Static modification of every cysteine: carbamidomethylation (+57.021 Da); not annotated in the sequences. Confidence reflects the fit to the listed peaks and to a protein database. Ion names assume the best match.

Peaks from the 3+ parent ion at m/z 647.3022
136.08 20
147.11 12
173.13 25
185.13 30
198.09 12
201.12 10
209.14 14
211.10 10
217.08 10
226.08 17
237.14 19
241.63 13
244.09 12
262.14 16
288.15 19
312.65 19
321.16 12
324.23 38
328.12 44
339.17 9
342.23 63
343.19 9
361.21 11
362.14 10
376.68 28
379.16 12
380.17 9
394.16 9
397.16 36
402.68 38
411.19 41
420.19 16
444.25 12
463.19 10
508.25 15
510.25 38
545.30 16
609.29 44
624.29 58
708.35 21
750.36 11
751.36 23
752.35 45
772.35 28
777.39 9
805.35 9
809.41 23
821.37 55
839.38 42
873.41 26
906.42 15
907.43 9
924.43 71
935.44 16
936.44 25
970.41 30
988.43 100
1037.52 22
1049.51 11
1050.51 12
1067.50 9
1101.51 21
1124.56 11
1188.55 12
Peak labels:
147.11 y1+
262.14 y2+
361.21 y3+
508.25 y4+
609.29 y5+
772.35 y6+
873.41 y7+
988.43 y8+
1101.51 y9+
1188.55 y10+
237.14 b2+
397.16 b3+
510.25 b4+
624.29 b5+
312.65 b5++
752.35 b6+
376.68 b6++
839.38 b7+
420.19 b7++
1067.50 b9+
444.25 y4-CH4SO+
545.30 y5-CH4SO+
708.35 y6-CH4SO+
809.41 y7-CH4SO+
924.43 y8-CH4SO+
970.41 y8-H2O+
1037.52 y9-CH4SO+
1124.56 y10-CH4SO+
379.16 b3-H2O+
821.37 b7-H2O+
411.19 b7-H2O++
935.44 b8-NH3+
209.14 a2+
173.13 internal-SI-CO
201.12 internal-SI
217.08 internal-DT
362.14 internal-M(+15.99)VD
463.19 internal-TM(+15.99)VD
136.08 imm(Y)
Proposed peptide: HVCLNQSIDTYTM(+15.99)VDK
P(correct): 0.99
Alternatives: nothing close
Modified residues: oxidation on M13
Theoretical neutral mass: 1938.8815 Da
Precursor mass error: +1.7 ppm
Matched intensity: 69%
Cleavages seen: 14 of 15
Protein's organism: Homo sapiens
Measured neutral mass: 1938.885 Da
Order taken from the database: H1-V2

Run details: This one is from Homo sapiens. Sample details: strain: U2OS; treatment: untreated; time: 0 h; extract: His10-SUMO-2 conjugate purification (denaturing). The digesting enzyme was trypsin. MS2 fragmentation method: HCD.